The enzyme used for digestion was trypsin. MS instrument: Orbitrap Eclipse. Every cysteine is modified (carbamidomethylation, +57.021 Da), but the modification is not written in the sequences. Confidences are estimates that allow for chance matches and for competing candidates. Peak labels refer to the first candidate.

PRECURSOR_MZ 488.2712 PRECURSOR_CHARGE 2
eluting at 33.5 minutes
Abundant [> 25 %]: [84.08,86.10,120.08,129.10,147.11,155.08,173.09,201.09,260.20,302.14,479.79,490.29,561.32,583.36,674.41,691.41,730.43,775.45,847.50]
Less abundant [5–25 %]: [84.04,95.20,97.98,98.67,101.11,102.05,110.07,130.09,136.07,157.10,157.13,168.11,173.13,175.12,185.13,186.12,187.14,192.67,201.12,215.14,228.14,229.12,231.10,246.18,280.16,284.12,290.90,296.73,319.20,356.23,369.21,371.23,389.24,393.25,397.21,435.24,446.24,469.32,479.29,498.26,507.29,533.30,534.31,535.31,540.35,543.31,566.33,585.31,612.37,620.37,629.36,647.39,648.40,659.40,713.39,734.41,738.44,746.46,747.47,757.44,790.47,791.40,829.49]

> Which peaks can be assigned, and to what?
147.11 y1 +K; 260.20 y2 +L; 389.24 y3 +E; 490.29 y4 +T; 561.32 y5 +A; 674.41 y6 +L; 775.45 y7 +T; 201.09 b2 +AE; 302.14 b3 +T; 129.10 y1-H2O; 130.09 y1-NH3; 371.23 y3-H2O; 543.31 y5-H2O; 757.44 y7-H2O; 284.12 b3-H2O; 397.21 b4-H2O; 173.09 a2; 84.04 imm(E-H2O); 84.08 imm(K-NH3); 86.10 imm(L/I); 101.11 imm(K); 102.05 imm(E)

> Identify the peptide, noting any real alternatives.
AETLATELK [99%]
Probable second peptide in the scan: KGVAINFVK/2 at m/z 488.30, with 186.12 b2; 246.18 y2; 356.23 b4; 393.25 y3; 469.32 b5; 507.29 y4; 583.36 b6; 691.41 y6; 730.43 b7; 829.49 b8; 847.50 y8